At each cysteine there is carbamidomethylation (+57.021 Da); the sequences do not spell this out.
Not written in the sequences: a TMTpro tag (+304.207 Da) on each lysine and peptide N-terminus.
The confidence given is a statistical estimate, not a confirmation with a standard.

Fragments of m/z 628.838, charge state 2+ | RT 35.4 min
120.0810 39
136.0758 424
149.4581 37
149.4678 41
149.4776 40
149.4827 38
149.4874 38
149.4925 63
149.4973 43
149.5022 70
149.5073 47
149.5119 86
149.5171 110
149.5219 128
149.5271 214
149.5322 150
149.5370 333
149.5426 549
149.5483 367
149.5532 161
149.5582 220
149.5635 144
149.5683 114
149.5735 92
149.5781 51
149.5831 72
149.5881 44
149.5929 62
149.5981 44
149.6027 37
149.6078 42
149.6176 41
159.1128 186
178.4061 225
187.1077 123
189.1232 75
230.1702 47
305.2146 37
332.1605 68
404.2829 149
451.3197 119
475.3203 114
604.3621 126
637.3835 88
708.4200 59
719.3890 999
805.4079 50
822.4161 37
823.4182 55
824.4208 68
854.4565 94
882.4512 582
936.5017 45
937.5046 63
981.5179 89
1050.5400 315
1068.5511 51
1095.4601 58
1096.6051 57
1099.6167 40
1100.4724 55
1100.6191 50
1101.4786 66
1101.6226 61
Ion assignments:
- 189.12: y2 +VA
- 404.28: b1 +V
- 475.32: b2 +A
- 604.36: b3 +E
- 719.39: b4 +D
- 882.45: b5 +Y
- 981.52: b6 +V
- 1068.55: b7 +S
- 1050.54: b7-18
- 854.46: a5
- 136.08: Imm-Y
- 305.21: tag ion
Assignment: VAEDYVSVA
Certainty: secure
Elemental formula: C50[13C]7H90N10[15N]2O19
Protein: Ras-related protein Rab-24 (RAB24, Q969Q5)
Protein's organism: Homo sapiens
Observed mass: 1255.661 Da
Specificity: one end was not made by the enzyme
Residues the ladder does not order: V8-A9

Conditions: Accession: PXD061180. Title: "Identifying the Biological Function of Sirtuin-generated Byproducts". Biological source: Homo sapiens. The sample: strain: HCT116; material: cell lysate; extract: soluble fraction after 48-58 °C heat gradient; multiplexed treatments: water control, O-acetyl-ADP-ribose, ADP-ribose, nicotinamide, NAD, AMP (1 mM each). The digesting enzyme was trypsin. Spectra from Orbitrap Fusion Lumos, fragmentation method HCD.